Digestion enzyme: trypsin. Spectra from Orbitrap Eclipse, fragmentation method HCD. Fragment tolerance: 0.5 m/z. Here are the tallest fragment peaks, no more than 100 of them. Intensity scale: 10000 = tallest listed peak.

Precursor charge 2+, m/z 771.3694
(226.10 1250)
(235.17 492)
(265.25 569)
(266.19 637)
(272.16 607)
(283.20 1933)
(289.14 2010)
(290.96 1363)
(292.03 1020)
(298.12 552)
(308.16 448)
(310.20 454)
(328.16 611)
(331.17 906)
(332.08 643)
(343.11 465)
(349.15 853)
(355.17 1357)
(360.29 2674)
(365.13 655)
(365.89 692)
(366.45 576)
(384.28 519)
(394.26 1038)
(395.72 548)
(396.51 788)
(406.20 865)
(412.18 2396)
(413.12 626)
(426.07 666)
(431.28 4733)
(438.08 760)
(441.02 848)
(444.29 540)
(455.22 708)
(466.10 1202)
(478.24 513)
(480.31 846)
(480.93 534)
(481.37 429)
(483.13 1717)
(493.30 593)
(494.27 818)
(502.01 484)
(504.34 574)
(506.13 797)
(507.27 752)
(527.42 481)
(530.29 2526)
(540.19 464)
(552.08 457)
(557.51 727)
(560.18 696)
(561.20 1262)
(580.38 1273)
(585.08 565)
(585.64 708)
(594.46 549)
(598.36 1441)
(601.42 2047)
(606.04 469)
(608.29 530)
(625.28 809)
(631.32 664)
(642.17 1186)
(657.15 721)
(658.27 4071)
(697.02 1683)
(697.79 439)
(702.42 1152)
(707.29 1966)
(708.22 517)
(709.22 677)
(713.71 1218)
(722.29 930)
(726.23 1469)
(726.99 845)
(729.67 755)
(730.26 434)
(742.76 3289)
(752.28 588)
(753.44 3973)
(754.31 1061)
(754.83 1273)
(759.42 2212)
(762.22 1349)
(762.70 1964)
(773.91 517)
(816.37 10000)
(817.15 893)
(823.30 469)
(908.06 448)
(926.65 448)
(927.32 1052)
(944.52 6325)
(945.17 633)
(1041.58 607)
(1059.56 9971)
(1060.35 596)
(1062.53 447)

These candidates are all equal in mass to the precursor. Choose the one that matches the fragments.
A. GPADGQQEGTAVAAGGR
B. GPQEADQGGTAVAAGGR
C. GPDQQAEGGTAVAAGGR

Pick B, GPQEADQGGTAVAAGGR.

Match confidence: confident
Explained peaks:
266.19  b3-NH3
272.16  y3-NH3
283.20  b3
289.14  y3
360.29  y4
384.28  a4
394.26  b4-H2O
412.18  b4
413.12  b4 13C
431.28  y5
455.22  a5
483.13  b5
530.29  y6
598.36  b6
601.42  y7
702.42  y8
709.22  b7-NH3
726.23  b7
742.76  y16²⁺
759.42  y9
816.37  y10
823.30  b9-NH3
944.52  y11
1041.58  y12-H2O
1059.56  y12